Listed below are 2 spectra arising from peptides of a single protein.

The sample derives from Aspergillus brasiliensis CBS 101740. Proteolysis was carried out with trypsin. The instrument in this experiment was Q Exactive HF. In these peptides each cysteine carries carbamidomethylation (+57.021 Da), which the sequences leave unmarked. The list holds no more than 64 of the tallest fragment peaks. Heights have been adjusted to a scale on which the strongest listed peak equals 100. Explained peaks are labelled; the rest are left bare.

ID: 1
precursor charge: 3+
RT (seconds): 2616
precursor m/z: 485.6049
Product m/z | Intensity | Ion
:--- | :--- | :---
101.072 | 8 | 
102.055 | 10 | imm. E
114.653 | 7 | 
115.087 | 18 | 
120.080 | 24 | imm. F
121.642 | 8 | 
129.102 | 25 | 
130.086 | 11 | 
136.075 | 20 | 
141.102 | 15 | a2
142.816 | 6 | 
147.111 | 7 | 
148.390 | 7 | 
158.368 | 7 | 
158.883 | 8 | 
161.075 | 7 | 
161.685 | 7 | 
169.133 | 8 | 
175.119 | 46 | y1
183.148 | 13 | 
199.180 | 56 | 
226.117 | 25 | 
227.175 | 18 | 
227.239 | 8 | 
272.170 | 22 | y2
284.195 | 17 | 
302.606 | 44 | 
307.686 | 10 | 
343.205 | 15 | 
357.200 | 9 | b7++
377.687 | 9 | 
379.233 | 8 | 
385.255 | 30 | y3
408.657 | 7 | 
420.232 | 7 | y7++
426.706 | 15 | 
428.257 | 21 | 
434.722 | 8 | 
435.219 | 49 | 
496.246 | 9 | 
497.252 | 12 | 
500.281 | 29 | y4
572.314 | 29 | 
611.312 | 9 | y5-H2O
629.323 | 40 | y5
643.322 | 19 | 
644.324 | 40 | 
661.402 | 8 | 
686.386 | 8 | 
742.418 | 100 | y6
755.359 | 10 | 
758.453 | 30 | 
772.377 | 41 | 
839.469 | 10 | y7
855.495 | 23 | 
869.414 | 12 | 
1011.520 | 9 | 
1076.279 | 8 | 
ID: APFKTAPLEDLPR - confident, 99%

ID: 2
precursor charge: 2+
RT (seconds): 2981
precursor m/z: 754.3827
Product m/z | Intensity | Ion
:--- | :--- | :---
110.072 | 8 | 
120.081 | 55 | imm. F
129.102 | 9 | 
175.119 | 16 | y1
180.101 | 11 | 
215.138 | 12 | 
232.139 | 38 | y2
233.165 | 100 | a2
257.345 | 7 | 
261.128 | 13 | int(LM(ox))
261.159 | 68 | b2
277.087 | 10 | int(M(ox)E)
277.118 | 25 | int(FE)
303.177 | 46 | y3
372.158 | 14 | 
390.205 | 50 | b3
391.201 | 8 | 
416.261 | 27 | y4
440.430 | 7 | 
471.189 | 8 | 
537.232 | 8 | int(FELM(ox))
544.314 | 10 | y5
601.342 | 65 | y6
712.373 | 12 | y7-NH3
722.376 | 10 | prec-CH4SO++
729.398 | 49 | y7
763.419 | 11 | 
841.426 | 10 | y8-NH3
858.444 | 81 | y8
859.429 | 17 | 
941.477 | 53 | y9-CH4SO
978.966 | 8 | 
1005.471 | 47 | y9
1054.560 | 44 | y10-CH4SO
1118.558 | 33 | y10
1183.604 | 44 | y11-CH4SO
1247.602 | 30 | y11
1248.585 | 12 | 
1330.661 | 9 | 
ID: IFELM(ox)EQGQIAGR - confident, 99%

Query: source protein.
alcohol dehydrogenase (ASPBRDRAFT_58052, A0A1L9UAX2).

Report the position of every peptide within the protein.
APFKTAPLEDLPR (318-330), IFELMEQGQIAGR (331-343).

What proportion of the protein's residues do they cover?
They account for 26 of the protein's 350 residues (7%).